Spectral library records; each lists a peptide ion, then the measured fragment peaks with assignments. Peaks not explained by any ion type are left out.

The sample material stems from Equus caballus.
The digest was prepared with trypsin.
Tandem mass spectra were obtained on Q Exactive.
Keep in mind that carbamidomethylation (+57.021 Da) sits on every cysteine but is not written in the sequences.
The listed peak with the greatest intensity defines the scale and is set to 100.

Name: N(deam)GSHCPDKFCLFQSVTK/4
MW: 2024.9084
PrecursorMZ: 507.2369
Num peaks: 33
101.072 7 Imm-Q
110.072 12 Imm-H
120.081 100 Imm-F
129.103 23 y1-H2O
130.087 9 y1-NH3
133.043 6 Imm-C(cam)
145.061 3 a2
147.113 11 y1
159.113 5 internal SV-CO
173.056 4 b2
173.129 2 internal VT-CO
183.113 2 internal VT-H2O
187.108 4 internal SV
201.124 19 internal VT
213.087 5 internal PD
225.099 3 internal SH
230.150 5 y2-H2O
248.161 16 y2
288.156 2 internal SVT
298.098 2 internal HC
308.108 3 internal FC
347.230 3 y3
369.153 2 a4
379.137 2 b4-H2O
397.146 4 b4
434.262 9 y4
522.713 2 b9++
544.311 2 y5-H2O
545.295 7 y5-NH3
557.178 5 b5
562.321 4 y5
709.388 3 y6
769.259 2 b7
ID confidence: very strong, 98%